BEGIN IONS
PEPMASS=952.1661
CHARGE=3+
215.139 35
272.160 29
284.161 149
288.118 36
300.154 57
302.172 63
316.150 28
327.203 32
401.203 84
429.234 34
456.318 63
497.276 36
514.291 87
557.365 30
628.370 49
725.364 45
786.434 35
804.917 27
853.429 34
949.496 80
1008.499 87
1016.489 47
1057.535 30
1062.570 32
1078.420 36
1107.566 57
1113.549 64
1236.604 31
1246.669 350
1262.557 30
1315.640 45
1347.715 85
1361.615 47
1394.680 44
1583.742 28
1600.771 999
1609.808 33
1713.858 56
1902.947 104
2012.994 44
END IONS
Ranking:
#1 [Gln->pyro-Glu]-QLTDNPDKIVETGITPSLYNDTPVLK 0.90
Modifications: cyclisation to pyroglutamate on the N-terminus
Chemical formula: C127H204N30O44
Precursor error: +4.1 ppm
Share of listed intensity explained: 34%
Bonds covered: 12 of 25
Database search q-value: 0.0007
Protein match: Uncharacterized protein (BJF96_g1262, A0A2J8EHY1)
Location: 794-819
Species: Verticillium dahliae
Precursor neutral mass: 2853.476 Da
Order not fixed by the main ion series: Q1-I9, T12-G13, N20-D21, P23-K26
Assigned peaks:
internal TGI 272.160
internal ETG 288.118
internal ETGI 401.203
y4 456.318
y5 557.365
y7 786.434
b15^2 804.917
b16^2 853.429
y8 949.496
b9 1008.499
y9 1062.570
b10 1107.566
b11 1236.604
y11 1246.669
y12 1347.715
b13 1394.680

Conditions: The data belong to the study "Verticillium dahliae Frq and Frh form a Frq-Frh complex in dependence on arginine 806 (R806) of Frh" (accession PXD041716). The material is from Verticillium dahliae JR2. Protease used: trypsin. The peptides were measured on Q Exactive HF. The software merged each recognised isotope cluster into one peak at charge 1.